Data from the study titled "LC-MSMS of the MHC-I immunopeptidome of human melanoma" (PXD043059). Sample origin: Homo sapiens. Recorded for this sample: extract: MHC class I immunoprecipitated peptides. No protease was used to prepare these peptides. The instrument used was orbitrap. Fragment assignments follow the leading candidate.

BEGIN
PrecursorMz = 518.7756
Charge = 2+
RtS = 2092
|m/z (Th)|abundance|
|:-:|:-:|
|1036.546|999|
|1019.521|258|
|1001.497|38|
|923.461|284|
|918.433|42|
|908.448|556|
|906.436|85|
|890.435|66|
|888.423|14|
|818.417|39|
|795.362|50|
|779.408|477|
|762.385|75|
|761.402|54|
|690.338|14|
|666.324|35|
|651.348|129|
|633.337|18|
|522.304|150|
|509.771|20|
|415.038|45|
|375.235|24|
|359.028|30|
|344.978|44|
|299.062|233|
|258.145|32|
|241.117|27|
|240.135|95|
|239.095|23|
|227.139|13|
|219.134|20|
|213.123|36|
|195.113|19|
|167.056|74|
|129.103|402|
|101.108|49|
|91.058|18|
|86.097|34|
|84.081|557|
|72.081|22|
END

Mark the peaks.
219.134 is y2, 375.235 is y3, 522.304 is y4, 651.348 is y5, 779.408 is y6, 908.448 is y7, 258.145 is b2, 818.417 is b6, 633.337 is y5-H2O, 761.402 is y6-H2O, 762.385 is y6-NH3, 890.435 is y7-H2O, 240.135 is b2-H2O, 241.117 is b2-NH3, 888.423 is b7-NH3, 101.108 is a1, 509.771 is precursor-H2O^2+, 1036.546 is precursor, 84.081 is imm(K-NH3), 86.097 is imm(L/I)

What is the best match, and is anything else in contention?
KEQEFRSI, 99%

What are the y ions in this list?
y2, y3, y4, y5, y6 and y7.

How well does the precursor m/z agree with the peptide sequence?
The expected m/z is 518.7747, making the error +1.7 ppm.

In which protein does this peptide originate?
Thyroid hormone receptor-associated protein 3 (THRAP3, Q9Y2W1), residues 603 to 610 (not unique: other genes encoding it, 1).